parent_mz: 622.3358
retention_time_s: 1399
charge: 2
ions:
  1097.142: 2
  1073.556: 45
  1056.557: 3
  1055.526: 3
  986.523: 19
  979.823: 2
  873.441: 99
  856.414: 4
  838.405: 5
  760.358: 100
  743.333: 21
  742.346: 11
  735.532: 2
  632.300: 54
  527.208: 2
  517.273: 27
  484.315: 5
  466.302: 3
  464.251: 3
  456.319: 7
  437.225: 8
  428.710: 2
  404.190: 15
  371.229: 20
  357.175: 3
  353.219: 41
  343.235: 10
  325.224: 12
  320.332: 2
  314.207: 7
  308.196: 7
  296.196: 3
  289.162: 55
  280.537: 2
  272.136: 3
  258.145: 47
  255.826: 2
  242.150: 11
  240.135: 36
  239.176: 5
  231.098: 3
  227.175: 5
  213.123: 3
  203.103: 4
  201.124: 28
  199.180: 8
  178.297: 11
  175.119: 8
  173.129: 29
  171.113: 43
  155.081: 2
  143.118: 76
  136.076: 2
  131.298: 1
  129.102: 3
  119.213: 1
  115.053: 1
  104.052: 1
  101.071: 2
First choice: GISLLQDLDNR (99%)
Elemental formula: C52H90N16O19 | Calculated monoisotopic mass: 1242.6568 Da | Precursor error: +0.2 ppm | Intensity explained: 91% | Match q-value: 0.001 | Residues whose order the peaks leave open: G1-I2
Peak assignments: [(175.119, "y1"), (289.162, "y2"), (404.190, "y3"), (517.273, "y4"), (632.300, "y5"), (760.358, "y6"), (873.441, "y7"), (437.225, "y7^2"), (986.523, "y8"), (1073.556, "y9"), (171.113, "b2"), (258.145, "b3"), (371.229, "b4"), (484.315, "b5"), (272.136, "y2-NH3"), (742.346, "y6-H2O"), (743.333, "y6-NH3"), (856.414, "y7-NH3"), (428.710, "y7-NH3^2"), (240.135, "b3-H2O"), (353.219, "b4-H2O"), (466.302, "b5-H2O"), (143.118, "a2"), (343.235, "a4"), (456.319, "a5"), (173.129, "internal-IS-CO"), (199.180, "internal-LL-CO"), (201.124, "internal-IS"), (227.175, "internal-LL"), (242.150, "internal-LQ"), (296.196, "internal-ISL-H2O"), (314.207, "internal-ISL"), (357.175, "internal-LQD"), (101.071, "Imm-Q")]

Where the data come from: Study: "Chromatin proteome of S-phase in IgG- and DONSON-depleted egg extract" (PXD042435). The biological source of the sample is Xenopus laevis. Sample conditions: material: egg extract replicating chromatin; fraction: band 04. Proteins were proteolysed with trypsin. Acquisition was done on Orbitrap Fusion Lumos.